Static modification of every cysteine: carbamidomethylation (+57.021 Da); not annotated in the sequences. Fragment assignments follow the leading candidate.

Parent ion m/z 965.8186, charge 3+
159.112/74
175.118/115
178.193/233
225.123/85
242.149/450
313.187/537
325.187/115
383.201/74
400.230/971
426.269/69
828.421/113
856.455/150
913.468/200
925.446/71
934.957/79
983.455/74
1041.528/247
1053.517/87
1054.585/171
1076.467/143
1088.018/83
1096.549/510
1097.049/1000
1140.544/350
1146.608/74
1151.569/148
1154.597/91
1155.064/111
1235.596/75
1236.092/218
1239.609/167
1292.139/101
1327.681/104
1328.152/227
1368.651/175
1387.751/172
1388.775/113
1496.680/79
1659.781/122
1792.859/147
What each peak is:
175.118 → y1
400.230 → y3
913.468 → y8
1041.528 → y9
828.421 → y14^2
1096.549 → y19^2
1235.596 → y21^2
1292.139 → y22^2
242.149 → b2
313.187 → b3
426.269 → b4
383.201 → y3-17
925.446 → y16-18^2
225.123 → b2-17
1239.609 → b22-18^2
325.187 → int(PIN)
1097.049 → y19^2 M+1
Top candidate: LQALYDPINPDRETLDQPSLTDPQR (prob. 0.90)
Mods: none | Chemical formula: C125H199N35O44 | Calculated monoisotopic mass: 2894.4410 Da | Organism: Homo sapiens | Precursor neutral mass: 2894.434 Da | Stretches of unproven order: L1-Q2, Y5-D6, P7-D11, R12-D16, P18-D22, P23-Q24

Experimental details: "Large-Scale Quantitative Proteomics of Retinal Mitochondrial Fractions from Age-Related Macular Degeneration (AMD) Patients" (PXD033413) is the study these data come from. Sample: Homo sapiens. Recorded for this sample: material: retinal pigment epithelium, organelle-enriched fraction; clinical group: early AMD (Minnesota Grading System stage 2). The enzyme used for digestion was trypsin. MS/MS acquired on Orbitrap Fusion Lumos.